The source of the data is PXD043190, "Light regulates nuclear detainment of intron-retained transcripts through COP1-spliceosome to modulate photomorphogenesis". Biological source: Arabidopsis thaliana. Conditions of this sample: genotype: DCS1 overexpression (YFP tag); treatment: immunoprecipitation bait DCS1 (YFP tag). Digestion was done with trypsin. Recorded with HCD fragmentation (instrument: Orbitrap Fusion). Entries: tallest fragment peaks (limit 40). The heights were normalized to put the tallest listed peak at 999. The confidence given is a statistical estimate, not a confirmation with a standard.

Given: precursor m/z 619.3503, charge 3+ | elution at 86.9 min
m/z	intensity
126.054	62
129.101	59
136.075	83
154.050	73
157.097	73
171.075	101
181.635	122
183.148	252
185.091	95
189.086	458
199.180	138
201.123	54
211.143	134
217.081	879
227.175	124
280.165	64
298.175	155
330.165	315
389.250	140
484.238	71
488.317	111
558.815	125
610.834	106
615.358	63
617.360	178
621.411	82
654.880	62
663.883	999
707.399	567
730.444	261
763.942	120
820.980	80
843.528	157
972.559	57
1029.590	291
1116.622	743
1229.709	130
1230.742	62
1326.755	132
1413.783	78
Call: SELLSPLIERVLEETK
Reliability: likely
Other contenders: SELLSLPIERVLEETK [unlikely]
Precursor neutral mass: 1855.029 Da
Peak labels, taking the likeliest candidate:
| m/z | ion |
|---|---|
| 1116.622 | y9+ |
| 558.815 | y9++ |
| 1229.709 | y10+ |
| 615.358 | y10++ |
| 1326.755 | y11+ |
| 663.883 | y11++ |
| 1413.783 | y12+ |
| 707.399 | y12++ |
| 763.942 | y13++ |
| 217.081 | b2+ |
| 330.165 | b3+ |
| 129.101 | y1-H2O+ |
| 654.880 | y11-H2O++ |
| 189.086 | a2+ |
| 157.097 | int SP-CO |
| 183.148 | int PL-CO |
| 185.091 | int SP |
| 199.180 | int LL-CO |
| 201.123 | int LS |
| 211.143 | int PL |
| 227.175 | int LL |
| 280.165 | int LSP-H2O |
| 298.175 | int LSP |